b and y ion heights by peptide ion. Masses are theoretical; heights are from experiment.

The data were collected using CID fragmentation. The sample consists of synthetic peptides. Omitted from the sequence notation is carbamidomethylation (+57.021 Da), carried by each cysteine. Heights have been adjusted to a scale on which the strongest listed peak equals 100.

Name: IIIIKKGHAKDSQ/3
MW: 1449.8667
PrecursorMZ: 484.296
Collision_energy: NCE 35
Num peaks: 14
227.175 11 b2
340.259 2 b3
343.167 1 y6++
435.725 2 y8++
452.311 3 b8++
453.344 2 b4
499.773 6 y9++
548.267 3 y5
556.315 17 y10++
609.390 2 b11++
612.857 100 y11++
652.906 5 b12++
669.399 15 y12++
742.348 1 y7

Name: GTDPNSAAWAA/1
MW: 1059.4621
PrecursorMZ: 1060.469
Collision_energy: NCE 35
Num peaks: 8
572.231 1 b6
643.268 16 b7
714.305 27 b8
787.373 13 y8
900.385 80 b9
902.400 4 y9
971.422 100 b10
1003.448 1 y10

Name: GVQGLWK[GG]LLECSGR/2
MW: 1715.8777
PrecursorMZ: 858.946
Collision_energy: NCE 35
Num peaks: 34
285.156 14 b3
319.172 8 y3
342.177 7 b4
417.711 3 y7++
442.243 8 b7++
455.261 13 b5
479.203 59 y4
498.785 5 b8++
538.779 9 y8++
555.327 7 b9++
608.246 82 y5
619.848 11 b10++
631.819 19 y9++
641.341 38 b6
688.361 17 y10++
699.864 41 b11++
716.872 32 y11++
721.330 79 y6
743.380 27 b12++
780.901 18 y12++
830.435 100 y13++
834.414 82 y7
883.478 22 b7
996.562 33 b8
1076.552 55 y8
1109.647 40 b9
1238.689 29 b10
1262.631 66 y9
1375.715 9 y10
1398.720 8 b11
1432.737 16 y11
1485.752 6 b12
1542.773 8 b13
1560.795 1 y12

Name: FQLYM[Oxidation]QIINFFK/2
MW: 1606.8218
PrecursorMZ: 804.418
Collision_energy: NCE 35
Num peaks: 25
276.134 44 b2
294.181 20 y2
389.218 28 b3
391.234 2 y6++
441.250 32 y3
455.263 1 y7++
528.781 5 y8++
552.282 14 b4
555.293 99 y4
610.313 4 y9++
666.855 43 y10++
668.377 70 y5
699.317 18 b5
730.884 7 y11++
781.461 25 y6
827.376 7 b6
909.519 33 y7
940.460 40 b7
1053.544 57 b8
1056.555 63 y8
1167.587 20 b9
1219.618 88 y9
1314.655 26 b10
1332.702 100 y10
1461.724 16 b11

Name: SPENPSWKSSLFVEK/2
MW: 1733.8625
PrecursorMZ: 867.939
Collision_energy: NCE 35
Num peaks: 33
276.155 5 y2
314.135 3 b3
375.224 10 y3
428.178 14 b4
522.292 14 y4
562.311 3 y9++
605.827 1 y10++
607.296 6 b11++
612.262 6 b6
635.376 4 y5
654.353 26 y11++
680.830 3 b12++
711.375 100 y12++
722.408 14 y6
730.364 5 b13++
775.896 43 y13++
794.886 12 b14++
798.342 23 b7
809.440 43 y7
824.422 23 y14++
926.437 5 b8
937.535 38 y8
1013.469 6 b9
1100.501 7 b10
1123.615 22 y9
1210.647 12 y10
1213.585 12 b11
1307.699 92 y11
1360.653 11 b12
1421.742 10 y12
1459.722 17 b13
1550.785 6 y13
1588.764 11 b14

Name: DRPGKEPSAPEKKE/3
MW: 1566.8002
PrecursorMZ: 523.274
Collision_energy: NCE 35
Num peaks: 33
185.098 3 b3++
213.608 1 b4++
272.135 14 b2
276.155 18 y2
277.656 3 b5++
315.676 11 y5++
342.177 16 b6++
351.195 3 y6++
390.704 9 b7++
394.711 3 y7++
404.250 20 y3
426.210 7 b4
434.220 17 b8++
443.237 100 y8++
469.738 30 b9++
507.759 9 y9++
533.293 1 y4
554.305 32 b5
571.806 1 y10++
582.786 39 b11++
600.317 3 y11++
630.346 49 y5
646.833 41 b12++
648.843 16 y12++
683.347 50 b6
701.383 14 y6
710.881 25 b13++
780.400 1 b7
788.415 8 y7
867.432 3 b8
885.468 13 y8
938.469 11 b9
1164.564 3 b11

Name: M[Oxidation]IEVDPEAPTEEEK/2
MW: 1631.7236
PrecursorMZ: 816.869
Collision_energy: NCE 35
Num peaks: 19
261.127 7 b2
390.169 26 b3
405.198 2 y3
489.238 16 b4
515.240 1 y9++
604.265 40 b5
686.809 1 y12++
732.341 39 y6
803.378 14 y7
830.360 4 b7
901.397 26 b8
932.421 3 y8
1029.474 100 y9
1144.500 52 y10
1228.540 3 b11
1243.569 21 y11
1357.583 2 b12
1372.611 15 y12
1486.625 2 b13